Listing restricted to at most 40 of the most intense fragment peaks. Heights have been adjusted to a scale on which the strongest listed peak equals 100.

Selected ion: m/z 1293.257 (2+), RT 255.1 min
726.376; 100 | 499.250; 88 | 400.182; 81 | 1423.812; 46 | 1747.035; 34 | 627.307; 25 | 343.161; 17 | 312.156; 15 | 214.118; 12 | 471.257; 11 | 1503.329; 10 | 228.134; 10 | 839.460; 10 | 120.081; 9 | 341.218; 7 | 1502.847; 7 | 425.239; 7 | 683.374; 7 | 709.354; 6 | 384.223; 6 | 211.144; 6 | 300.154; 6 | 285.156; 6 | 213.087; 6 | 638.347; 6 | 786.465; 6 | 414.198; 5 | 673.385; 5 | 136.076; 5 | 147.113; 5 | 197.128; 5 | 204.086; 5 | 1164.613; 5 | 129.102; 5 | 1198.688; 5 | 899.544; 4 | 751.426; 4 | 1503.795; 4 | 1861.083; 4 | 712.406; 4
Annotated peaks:
147.113 → y1 +K
673.385 → y6
786.465 → y7 +I
899.544 → y8 +I
1423.812 → y14
712.406 → y14 2+
1747.035 → y17 +PLI
214.118 → b2 +(carb)-GI
343.161 → b3 +E
400.182 → b4 +G
499.250 → b5 +V
627.307 → b6 +Q
726.376 → b7 +V
839.460 → b8 +I
129.102 → y1-H2O
709.354 → b7-NH3
471.257 → a5
211.144 → IP internal
228.134 → VQ internal
285.156 → GVQ internal
300.154 → IEG internal
341.218 → QVI internal
384.223 → GVQV internal
414.198 → EGVQ internal
Call: (carb)-GIEGVQVIPLIPGAGEIIIADNIIK - very high, 99%
PTMs: carbamylation on the N-terminus
Formula: C118H201N29O35
Share of listed intensity explained: 83%
Bonds covered: 12 of 24
Source protein: ATP-binding cassette sub-family D member 3 (ABCD3, P28288)
Protein positions: 417-441
Protein's organism: Homo sapiens

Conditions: Taxon: Homo sapiens. Recorded for this sample: material: cell line; strain: KURAMOCHI. Enzyme: trypsin. Precursors were fragmented using HCD.